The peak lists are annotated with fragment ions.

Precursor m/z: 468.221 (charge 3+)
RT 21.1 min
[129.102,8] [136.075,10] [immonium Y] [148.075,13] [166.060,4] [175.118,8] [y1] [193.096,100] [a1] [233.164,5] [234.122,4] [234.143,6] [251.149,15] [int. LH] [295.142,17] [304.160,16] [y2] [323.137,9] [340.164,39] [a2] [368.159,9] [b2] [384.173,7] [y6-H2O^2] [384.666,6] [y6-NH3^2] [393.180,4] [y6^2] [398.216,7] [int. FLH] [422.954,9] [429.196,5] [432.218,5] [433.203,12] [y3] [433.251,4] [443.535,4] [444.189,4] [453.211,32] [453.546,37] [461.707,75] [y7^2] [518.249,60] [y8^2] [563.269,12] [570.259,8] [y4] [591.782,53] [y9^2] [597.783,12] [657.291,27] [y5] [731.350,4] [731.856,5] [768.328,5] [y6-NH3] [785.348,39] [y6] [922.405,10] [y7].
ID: [Carbamidomethyl]-YFLHQSHEER (80%)

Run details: Biological source: Homo sapiens. Laser microdissected neuromelanin granules or surrounding substantia nigra tissue; formic acid, sonication, DTT/iodoacetamide, trypsin digestion; nano LC C18 105 min gradient on Orbitrap Fusion Lumos, DDA with HCD or PRM; label-free quantification. Digestion of the proteins employed trypsin. Fragmentation was carried out by HCD, with Orbitrap Fusion Lumos as the instrument.